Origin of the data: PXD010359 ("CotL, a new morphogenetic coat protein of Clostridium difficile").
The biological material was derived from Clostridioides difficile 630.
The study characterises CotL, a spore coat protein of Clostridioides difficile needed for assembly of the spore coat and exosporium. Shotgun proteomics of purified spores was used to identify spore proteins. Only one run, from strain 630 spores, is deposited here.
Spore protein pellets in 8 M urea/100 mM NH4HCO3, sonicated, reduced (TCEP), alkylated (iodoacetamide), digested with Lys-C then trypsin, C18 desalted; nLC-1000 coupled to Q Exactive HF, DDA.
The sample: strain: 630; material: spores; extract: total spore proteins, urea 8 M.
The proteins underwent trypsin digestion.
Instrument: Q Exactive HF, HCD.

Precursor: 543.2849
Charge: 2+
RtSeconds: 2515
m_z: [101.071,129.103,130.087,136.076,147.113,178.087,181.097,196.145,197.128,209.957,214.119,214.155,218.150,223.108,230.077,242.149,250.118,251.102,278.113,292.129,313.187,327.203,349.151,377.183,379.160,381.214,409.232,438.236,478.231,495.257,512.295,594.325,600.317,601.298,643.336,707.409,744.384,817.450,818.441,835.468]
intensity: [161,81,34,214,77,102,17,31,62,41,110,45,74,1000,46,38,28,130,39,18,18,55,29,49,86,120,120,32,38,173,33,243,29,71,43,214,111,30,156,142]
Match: SYQIVNYAK (0.99)
Calculated monoisotopic mass: 1084.5553 Da
Error: -0.1 ppm
Explained intensity: 81%
Neutral mass: 1084.555 Da
Order not fixed by the main ion series: S1-Y2
Peak assignments:
147.11 y1
218.15 y2
381.21 y3
495.26 y4
594.33 y5
707.41 y6
835.47 y7
251.10 b2
379.16 b3
129.10 y1-H2O
130.09 y1-NH3
478.23 y4-NH3
818.44 y7-NH3
223.11 a2
214.12 int(VN)
214.16 int(QI-CO)
242.15 int(QI)
250.12 int(NY-CO)
278.11 int(NY)
292.13 int(YQ)
327.20 int(IVN)
349.15 int(NYA)
377.18 int(VNY)
101.07 Imm-Q
136.08 Imm-Y